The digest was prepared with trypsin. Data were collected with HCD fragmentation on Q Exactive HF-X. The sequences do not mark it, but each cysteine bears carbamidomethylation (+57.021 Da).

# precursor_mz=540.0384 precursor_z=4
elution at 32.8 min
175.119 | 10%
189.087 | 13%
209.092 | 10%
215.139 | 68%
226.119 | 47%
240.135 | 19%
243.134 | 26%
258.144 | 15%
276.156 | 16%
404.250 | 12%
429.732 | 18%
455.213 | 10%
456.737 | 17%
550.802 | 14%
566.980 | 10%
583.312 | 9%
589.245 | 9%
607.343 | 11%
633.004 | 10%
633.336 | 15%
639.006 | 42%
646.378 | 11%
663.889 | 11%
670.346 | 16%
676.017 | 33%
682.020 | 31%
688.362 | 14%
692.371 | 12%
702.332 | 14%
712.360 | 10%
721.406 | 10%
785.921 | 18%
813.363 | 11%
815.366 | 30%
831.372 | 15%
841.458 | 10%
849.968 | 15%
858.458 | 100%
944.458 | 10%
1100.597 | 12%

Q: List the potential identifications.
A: IESEKEDLINKPDEIKEK (99%)

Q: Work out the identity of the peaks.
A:
m/z 215.139: a2
m/z 243.134: b2
m/z 258.144: y2-H2O
m/z 276.156: y2
m/z 404.250: y3
m/z 429.732: y7++
m/z 455.213: internal PDEI
m/z 550.802: y9++
m/z 566.980: y14+++
m/z 583.312: internal PDEIK
m/z 607.343: y10++
m/z 639.006: y16+++
m/z 646.378: y5
m/z 663.889: y11++
m/z 682.020: y17+++
m/z 721.406: y12++
m/z 785.921: y13++
m/z 813.363: b7-H2O
m/z 831.372: b7
m/z 841.458: y14-NH3++
m/z 849.968: y14++
m/z 858.458: y7
m/z 944.458: b8
m/z 1100.597: y9

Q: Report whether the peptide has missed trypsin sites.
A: Number missed: 2, directly after K5 and K16.

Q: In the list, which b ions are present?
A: b2, b7 and b8.

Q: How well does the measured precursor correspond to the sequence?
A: Calculated m/z 540.0376 implies an error of +1.5 ppm.

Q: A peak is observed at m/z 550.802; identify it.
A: Peak at m/z 550.802, assigned y9++: the last 9 residues (NKPDEIKEK), charge 2+.